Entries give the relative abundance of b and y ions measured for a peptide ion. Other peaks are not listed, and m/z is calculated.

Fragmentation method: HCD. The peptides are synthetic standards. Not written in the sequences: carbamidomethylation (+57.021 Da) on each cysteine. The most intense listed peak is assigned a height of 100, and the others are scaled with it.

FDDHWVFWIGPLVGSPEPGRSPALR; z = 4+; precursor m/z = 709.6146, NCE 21
-----
175.12:0.7 y1
427.25:2.1 y8^2
474.21:0.7 b7^2
511.62:76.5 y15^3
530.63:48.6 y16^3
540.30:8.7 y10^2
567.25:14.8 b8^2
568.32:11.5 y17^3
583.82:11.5 y11^2
612.33:100.0 y12^2
623.79:11.9 b9^2
630.35:4.0 y18^3
652.30:19.6 b10^2
661.86:37.7 y13^2
679.37:1.7 y19^3
700.82:6.2 b11^2
718.40:9.7 y14^2
757.37:8.5 b12^2
766.93:58.7 y15^2
795.44:76.5 y16^2
800.34:4.8 b6
806.90:11.7 b13^2
835.41:2.3 b14^2
851.98:8.5 y17^2
947.40:6.5 b7
1133.48:13.8 b8
1246.57:15.2 b9
1303.59:11.0 b10
-----

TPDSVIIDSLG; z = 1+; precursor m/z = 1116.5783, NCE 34
-----
189.12:1.9 y2
199.11:11.4 b2
276.16:1.1 y3
314.13:29.2 b3
401.17:67.8 b4
500.24:100.0 b5
613.32:51.8 b6
726.40:7.5 b7
841.43:8.2 b8
928.46:2.0 b9
-----

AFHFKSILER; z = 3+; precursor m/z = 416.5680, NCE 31
-----
175.12:26.2 y1
209.13:3.0 y3^2
219.11:4.9 b2
265.67:1.0 y4^2
304.16:27.9 y2
316.17:0.9 b5^2
356.17:24.5 b3
359.69:2.3 b6^2
373.23:3.6 y6^2
417.25:100.0 y3
446.77:7.8 y7^2
503.24:6.0 b4
515.30:41.8 y8^2
530.33:20.8 y4
588.83:8.6 y9^2
617.36:49.2 y5
631.34:4.8 b5
718.37:3.6 b6
745.46:34.0 y6
892.53:30.6 y7
-----

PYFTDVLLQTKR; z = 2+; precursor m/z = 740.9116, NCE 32
-----
175.12:20.6 y1
261.12:100.0 b2
303.21:4.8 y2
379.75:0.7 y6^2
404.26:11.5 y3
408.19:23.7 b3
429.28:0.9 y7^2
486.80:2.1 y8^2
509.24:6.8 b4
532.32:20.3 y4
537.32:5.6 y9^2
610.85:16.5 y10^2
624.27:21.5 b5
645.40:34.9 y5
692.39:12.1 y11^2
723.33:6.6 b6
758.49:45.3 y6
836.42:3.6 b7
857.56:34.0 y7
949.50:1.2 b8
972.58:35.7 y8
1073.63:55.9 y9
1077.56:0.5 b9
1220.70:65.6 y10
1306.70:0.4 b11
1383.76:15.1 y11
-----

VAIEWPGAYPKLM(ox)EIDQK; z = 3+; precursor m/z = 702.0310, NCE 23
-----
147.11:3.5 y1
171.11:24.2 b2
275.17:7.5 y2
284.20:12.9 b3
390.20:1.2 y3
413.24:14.7 b4
503.28:1.1 y4
559.30:4.0 y9^2
599.32:12.8 b5
640.83:0.8 y10^2
676.35:1.3 y11^2
696.37:35.5 b6
704.86:5.9 y12^2
736.88:1.1 b13^2
753.39:100.0 y13^2
753.39:100.0 b7
846.43:42.3 y14^2
910.95:49.5 y15^2
915.46:2.3 b16^2
967.49:44.8 y16^2
987.49:1.0 b9
1003.01:15.8 y17^2
1117.59:1.2 y9
-----